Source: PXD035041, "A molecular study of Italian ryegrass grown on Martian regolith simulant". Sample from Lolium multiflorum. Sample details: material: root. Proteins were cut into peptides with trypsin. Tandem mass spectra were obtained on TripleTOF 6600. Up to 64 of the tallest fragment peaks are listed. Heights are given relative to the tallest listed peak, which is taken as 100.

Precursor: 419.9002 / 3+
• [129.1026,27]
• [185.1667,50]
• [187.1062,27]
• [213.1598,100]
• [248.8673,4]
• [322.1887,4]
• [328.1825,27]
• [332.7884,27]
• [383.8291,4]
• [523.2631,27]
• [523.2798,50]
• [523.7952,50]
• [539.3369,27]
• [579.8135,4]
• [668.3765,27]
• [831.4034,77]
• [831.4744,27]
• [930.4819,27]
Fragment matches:
* 539.34 = y5
* 668.38 = y6 +E
* 831.40 = y7 +Y
* 930.48 = y8 +V
* 523.26 = y9^2 +D
* 579.81 = y10^2 +L
* 213.16 = b2 +VL
* 328.18 = b3 +D
* 129.10 = y1-H2O
* 185.17 = a2
* 322.19 = internal AHL
Peptide: VLDVYEAHLAK, 99%
Calculated mass: 1256.6765 Da | Precursor error: +1.8 ppm | Share of listed intensity explained: 68% | Residues the ladder does not order: A7-K11